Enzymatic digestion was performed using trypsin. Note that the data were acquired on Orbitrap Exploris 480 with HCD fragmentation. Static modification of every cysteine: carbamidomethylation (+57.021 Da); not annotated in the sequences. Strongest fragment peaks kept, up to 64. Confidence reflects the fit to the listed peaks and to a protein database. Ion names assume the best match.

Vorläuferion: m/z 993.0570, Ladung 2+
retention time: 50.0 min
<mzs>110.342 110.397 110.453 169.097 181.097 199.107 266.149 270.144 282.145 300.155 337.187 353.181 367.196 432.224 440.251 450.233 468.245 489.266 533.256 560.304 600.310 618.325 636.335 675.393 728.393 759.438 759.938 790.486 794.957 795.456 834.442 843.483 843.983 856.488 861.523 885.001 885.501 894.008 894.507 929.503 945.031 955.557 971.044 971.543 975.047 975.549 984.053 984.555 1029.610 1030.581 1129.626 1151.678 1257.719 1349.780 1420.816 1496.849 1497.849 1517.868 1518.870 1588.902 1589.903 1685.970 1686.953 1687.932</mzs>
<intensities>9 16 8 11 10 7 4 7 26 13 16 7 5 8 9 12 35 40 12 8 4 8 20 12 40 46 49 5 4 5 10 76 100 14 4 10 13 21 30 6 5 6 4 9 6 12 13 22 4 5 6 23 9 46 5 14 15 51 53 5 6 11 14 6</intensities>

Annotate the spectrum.
489.266: y(5), 560.304: y(6), 728.393: y(8), 856.488: y(9), 955.557: y(10), 1151.678: y(12), 1349.780: y(14), 675.393: y(14)^2, 1420.816: y(15), 1517.868: y(16), 759.438: y(16)^2, 1588.902: y(17), 794.957: y(17)^2, 1685.970: y(18), 843.483: y(18)^2, 894.008: y(19)^2, 199.107: b(2), 300.155: b(3), 468.245: b(5), 636.335: b(7), 834.442: b(9), 1129.626: b(12), 1257.719: b(13), 1496.849: b(16), 885.001: y(19)-H2O^2, 885.501: y(19)-NH3^2, 181.097: b(2)-H2O, 282.145: b(3)-H2O, 450.233: b(5)-H2O, 618.325: b(7)-H2O, 440.251: a(5), 984.053: p-H2O^2, 169.097: int(PA), 266.149: int(PAP), 270.144: int(TPA), 337.187: int(PAPA), 367.196: int(TPAP), 759.938: y(16)^2 13C, 795.456: y(17)^2 13C, 843.983: y(18)^2 13C, 894.507: y(19)^2 13C, 984.555: p-H2O^2 13C, 1497.849: b(16) 13C, 1518.870: y(16) 13C, 1589.903: y(17) 13C

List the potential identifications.
PTTPAPAPTPVVKPAAPSTGK
Confidence in the match: 0.99
Other possibilities: none close

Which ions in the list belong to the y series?
y5, y6, y8, y9, y10, y12, y14, y15, y16, y17, y18 and y19.